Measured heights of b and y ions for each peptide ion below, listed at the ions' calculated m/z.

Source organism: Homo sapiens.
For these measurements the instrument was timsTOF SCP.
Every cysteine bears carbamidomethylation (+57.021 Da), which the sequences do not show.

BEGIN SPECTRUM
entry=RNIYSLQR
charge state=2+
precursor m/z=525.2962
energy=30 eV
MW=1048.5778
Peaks
mz:303.178 int:1000 <y2> / mz:503.294 int:960 <y4> / mz:634.331 int:951 <b5> / mz:416.262 int:743 <y3> / mz:547.299 int:713 <b4>
mz:747.415 int:703 <b6> / mz:875.473 int:644 <b7> / mz:271.151 int:614 <b2> / mz:893.484 int:515 <y7> / mz:779.441 int:475 <y6>
mz:666.357 int:446 <y5> / mz:384.235 int:198 <b3>
END SPECTRUM

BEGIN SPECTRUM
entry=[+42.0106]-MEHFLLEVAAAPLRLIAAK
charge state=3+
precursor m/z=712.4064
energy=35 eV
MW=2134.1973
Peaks
mz:521.257 int:1000 <b8++> / mz:556.776 int:981 <b9++> / mz:718.453 int:963 <y14++> / mz:587.228 int:907 <b4> / mz:1041.507 int:796 <b8>
mz:774.995 int:657 <y15++> / mz:881.593 int:621 <y8> / mz:700.312 int:556 <b5> / mz:813.396 int:556 <b6> / mz:440.160 int:537 <b3>
mz:661.911 int:93 <y13++>
END SPECTRUM

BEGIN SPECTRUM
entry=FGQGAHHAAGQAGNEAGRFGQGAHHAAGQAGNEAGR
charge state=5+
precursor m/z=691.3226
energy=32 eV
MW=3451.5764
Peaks
mz:859.399 int:1000 <b18++> / mz:439.207 int:884 <b9++> / mz:403.688 int:812 <b8++> / mz:652.798 int:804 <b14++> / mz:717.319 int:804 <b15++>
mz:368.170 int:790 <b7++> / mz:531.747 int:775 <b11++> / mz:569.771 int:739 <y12++> / mz:781.348 int:710 <b17++> / mz:333.156 int:688 <b3>
mz:567.265 int:667 <b12++> / mz:595.776 int:659 <b13++> / mz:877.406 int:587 <b9> / mz:752.837 int:536 <b16++> / mz:806.369 int:515 <b8>
mz:930.439 int:515 <y10> / mz:603.284 int:486 <y6> / mz:674.322 int:435 <y7> / mz:598.273 int:391 <b6> / mz:735.332 int:377 <b7>
mz:303.178 int:355 <y3> / mz:802.380 int:297 <y8> / mz:1001.476 int:297 <y11> / mz:337.664 int:145 <y7++> / mz:859.402 int:138 <y9>
END SPECTRUM

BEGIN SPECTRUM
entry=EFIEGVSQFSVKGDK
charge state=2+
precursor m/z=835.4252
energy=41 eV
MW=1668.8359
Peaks
mz:1094.584 int:1000 <y10> / mz:908.484 int:970 <y8> / mz:995.516 int:960 <y9> / mz:319.161 int:891 <y3> / mz:576.266 int:891 <b5>
mz:277.118 int:842 <b2> / mz:390.202 int:772 <b3> / mz:546.325 int:733 <y5> / mz:447.256 int:703 <y4> / mz:633.357 int:703 <y6>
mz:780.425 int:703 <y7> / mz:1280.648 int:673 <y12> / mz:675.335 int:584 <b6> / mz:519.245 int:515 <b4> / mz:762.367 int:238 <b7>
mz:1151.605 int:89 <y11>
END SPECTRUM

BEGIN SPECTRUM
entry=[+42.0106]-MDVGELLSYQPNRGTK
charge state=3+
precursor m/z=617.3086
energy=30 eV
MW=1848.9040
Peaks
mz:731.886 int:1000 <y13++> / mz:781.420 int:759 <y14++> / mz:800.437 int:492 <y7> / mz:582.312 int:482 <y10++> / mz:703.375 int:482 <y12++>
mz:672.379 int:417 <y6> / mz:388.154 int:402 <b3> / mz:838.934 int:392 <y15++> / mz:773.372 int:377 <b13++> / mz:289.085 int:372 <b2>
mz:482.254 int:372 <y8++> / mz:963.501 int:327 <y8> / mz:1163.617 int:286 <y10> / mz:1050.533 int:236 <y9> / mz:525.770 int:176 <y9++>
mz:574.218 int:121 <b5> / mz:1405.743 int:45 <y12>
END SPECTRUM

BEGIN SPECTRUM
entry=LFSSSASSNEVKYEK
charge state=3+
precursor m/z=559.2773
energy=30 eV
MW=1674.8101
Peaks
mz:708.336 int:1000 <y13++> / mz:664.820 int:858 <y12++> / mz:542.269 int:631 <y9++> / mz:621.304 int:616 <y11++> / mz:577.788 int:530 <y10++>
mz:1083.532 int:515 <y9> / mz:284.160 int:480 <y4++> / mz:348.192 int:480 <b3> / mz:498.753 int:480 <y8++> / mz:261.160 int:470 <b2>
mz:567.314 int:465 <y4> / mz:996.500 int:409 <y8> / mz:439.219 int:399 <y3> / mz:522.256 int:399 <b5> / mz:795.425 int:354 <y6>
mz:909.468 int:303 <y7> / mz:276.155 int:298 <y2> / mz:666.382 int:197 <y5>
END SPECTRUM

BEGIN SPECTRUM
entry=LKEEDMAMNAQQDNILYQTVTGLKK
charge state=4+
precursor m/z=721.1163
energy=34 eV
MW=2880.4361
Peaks
mz:866.387 int:1000 <b15++> / mz:445.313 int:875 <y4> / mz:409.192 int:836 <b7++> / mz:810.951 int:781 <y14++> / mz:474.712 int:765 <b8++>
mz:948.417 int:678 <b8> / mz:519.303 int:601 <y9++> / mz:817.376 int:590 <b7> / mz:910.499 int:579 <y16++> / mz:645.429 int:574 <y6>
mz:874.981 int:563 <y15++> / mz:531.733 int:481 <b9++> / mz:615.298 int:475 <b5> / mz:388.292 int:470 <y3> / mz:1033.041 int:459 <y18++>
mz:967.521 int:437 <y17++> / mz:1037.599 int:432 <y9> / mz:874.536 int:394 <y8> / mz:809.845 int:361 <b14++> / mz:567.252 int:312 <b10++>
mz:1133.497 int:295 <b10> / mz:746.477 int:268 <y7> / mz:746.339 int:262 <b6> / mz:546.361 int:240 <y5> / mz:746.922 int:66 <y13++>
END SPECTRUM

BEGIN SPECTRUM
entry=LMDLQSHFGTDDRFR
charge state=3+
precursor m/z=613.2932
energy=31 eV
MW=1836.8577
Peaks
mz:862.894 int:1000 <y14++> / mz:797.374 int:931 <y13++> / mz:683.318 int:719 <y11++> / mz:507.244 int:631 <y8++> / mz:473.243 int:576 <b4>
mz:433.709 int:562 <y7++> / mz:245.132 int:507 <b2> / mz:739.860 int:493 <y12++> / mz:239.648 int:428 <y3++> / mz:619.289 int:410 <y10++>
mz:575.773 int:401 <y9++> / mz:478.288 int:369 <y3> / mz:601.301 int:350 <b5> / mz:593.315 int:346 <y4> / mz:360.159 int:230 <b3>
mz:832.380 int:152 <b14++> / mz:297.161 int:88 <y4++>
END SPECTRUM

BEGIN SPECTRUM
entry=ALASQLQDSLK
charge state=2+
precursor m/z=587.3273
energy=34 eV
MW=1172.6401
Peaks
mz:918.489 int:1000 <y8> / mz:703.398 int:882 <y6> / mz:590.314 int:825 <y5> / mz:462.256 int:481 <y4> / mz:831.457 int:473 <y7>
mz:347.229 int:465 <y3> / mz:989.526 int:402 <y9> / mz:260.197 int:339 <y2> / mz:343.198 int:287 <b4> / mz:471.256 int:287 <b5>
mz:256.166 int:284 <b3> / mz:1102.610 int:240 <y10> / mz:584.340 int:183 <b6> / mz:712.399 int:33 <b7>
END SPECTRUM

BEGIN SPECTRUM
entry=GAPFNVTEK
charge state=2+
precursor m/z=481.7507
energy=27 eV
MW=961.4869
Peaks
mz:377.203 int:1000 <y3> / mz:737.383 int:732 <y6> / mz:834.436 int:545 <y7> / mz:590.314 int:396 <y5> / mz:476.271 int:305 <y4>
END SPECTRUM

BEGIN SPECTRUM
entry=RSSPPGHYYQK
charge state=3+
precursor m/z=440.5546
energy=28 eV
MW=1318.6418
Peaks
mz:582.299 int:1000 <b6> / mz:428.225 int:899 <b4> / mz:438.235 int:842 <y3> / mz:331.172 int:810 <b3> / mz:275.171 int:791 <y2>
mz:360.183 int:766 <b7++> / mz:601.298 int:759 <y4> / mz:369.682 int:614 <y5++> / mz:719.358 int:607 <b7> / mz:582.278 int:532 <y10++>
mz:738.357 int:374 <y5> / mz:882.422 int:329 <b8>
END SPECTRUM

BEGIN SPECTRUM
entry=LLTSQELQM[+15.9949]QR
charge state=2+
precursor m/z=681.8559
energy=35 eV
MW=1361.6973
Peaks
mz:691.356 int:1000 <y5> / mz:672.356 int:659 <b6> / mz:450.213 int:553 <y3> / mz:578.271 int:512 <y4> / mz:1035.489 int:488 <y8>
mz:415.255 int:374 <b4> / mz:820.398 int:268 <y6>
END SPECTRUM